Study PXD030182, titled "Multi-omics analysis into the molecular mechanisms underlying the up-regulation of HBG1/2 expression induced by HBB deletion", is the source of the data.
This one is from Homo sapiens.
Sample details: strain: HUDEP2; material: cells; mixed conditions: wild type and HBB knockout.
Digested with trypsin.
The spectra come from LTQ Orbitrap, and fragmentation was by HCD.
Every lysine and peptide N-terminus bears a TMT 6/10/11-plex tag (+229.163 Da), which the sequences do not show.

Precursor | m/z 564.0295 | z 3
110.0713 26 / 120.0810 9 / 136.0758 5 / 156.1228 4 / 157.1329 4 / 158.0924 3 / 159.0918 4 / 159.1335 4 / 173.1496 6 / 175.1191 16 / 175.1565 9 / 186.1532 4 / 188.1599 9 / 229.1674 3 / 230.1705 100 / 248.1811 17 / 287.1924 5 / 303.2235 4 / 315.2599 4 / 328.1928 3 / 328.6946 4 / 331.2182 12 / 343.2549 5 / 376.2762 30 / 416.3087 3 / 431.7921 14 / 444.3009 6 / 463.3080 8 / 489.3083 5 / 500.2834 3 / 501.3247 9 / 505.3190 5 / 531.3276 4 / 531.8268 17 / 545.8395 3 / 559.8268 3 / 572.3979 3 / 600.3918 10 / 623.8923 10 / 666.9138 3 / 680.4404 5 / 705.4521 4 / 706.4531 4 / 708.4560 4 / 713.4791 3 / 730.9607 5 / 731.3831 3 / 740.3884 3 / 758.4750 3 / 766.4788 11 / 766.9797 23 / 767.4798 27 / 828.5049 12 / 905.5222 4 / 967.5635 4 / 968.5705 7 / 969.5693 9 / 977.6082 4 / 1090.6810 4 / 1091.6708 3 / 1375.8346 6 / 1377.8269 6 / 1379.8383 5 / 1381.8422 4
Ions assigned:
* 376.2762 = y1 +K
* 505.3190 = y2 +E
* 431.7921 = y3 2+ +K
* 977.6082 = y4 +D
* 489.3083 = y4 2+
* 1090.6810 = y5 +I
* 623.8923 = y7 2+ +GV
* 680.4404 = y8 2+ +I
* 331.2182 = b1 +T
* 444.3009 = b2 +I
* 501.3247 = b3 +G
* 600.3918 = b4 +V
* 713.4791 = b5 +I
* 828.5049 = b6 +D
* 303.2235 = a1
* 416.3087 = a2
* 572.3979 = a4
* 230.1705 = cleaved tag
Hits:
  TIGVIDKEK, confident
Formula: C68[13C]12H139N14[15N]3O21 | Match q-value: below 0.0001 | Protein: Centrosomal protein of 135 kDa (CEP135, Q66GS9) | Protein positions: 728-736 | Order not shown by the fragments: none